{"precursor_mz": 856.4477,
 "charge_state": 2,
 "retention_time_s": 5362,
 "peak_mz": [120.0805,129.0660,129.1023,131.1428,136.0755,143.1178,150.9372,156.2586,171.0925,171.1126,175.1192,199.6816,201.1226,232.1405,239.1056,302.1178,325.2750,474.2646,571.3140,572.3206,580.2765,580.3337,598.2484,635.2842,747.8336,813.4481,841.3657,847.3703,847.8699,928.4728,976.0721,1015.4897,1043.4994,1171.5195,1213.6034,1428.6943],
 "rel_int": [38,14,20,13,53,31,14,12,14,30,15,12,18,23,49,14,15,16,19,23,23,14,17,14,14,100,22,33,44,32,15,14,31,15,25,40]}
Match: GIIGGTGLDDPEILEGR
Estimated confidence: confident, 99%
Modified residues: none
Elemental formula: C73H122N20O27
Theoretical neutral mass: 1710.8788 Da
Mass error: +1.2 ppm
Explained intensity: 38%
Bonds covered: 9 of 16
Protein's organism: Homo sapiens
Termini: one end was not made by the enzyme
Assignments: 813.4481: y7; 1428.6943: y14; 928.4728: y8; 143.1178: a2; 1043.4994: y9; 171.1126: b2; 1213.6034: y11; 232.1405: y2; 474.2646: y4; 175.1192: y1

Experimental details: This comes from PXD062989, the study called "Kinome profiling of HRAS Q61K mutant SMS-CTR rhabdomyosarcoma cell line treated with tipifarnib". The sample under study is from Homo sapiens. Conditions of this sample: strain: SMS-CTR; material: rhabdomyosarcoma cell line; genotype: HRAS Q61K mutant; extract: multiplexed kinase inhibitor bead enrichment. Cleaved with trypsin. Instrument = Q Exactive HF; fragmentation = HCD.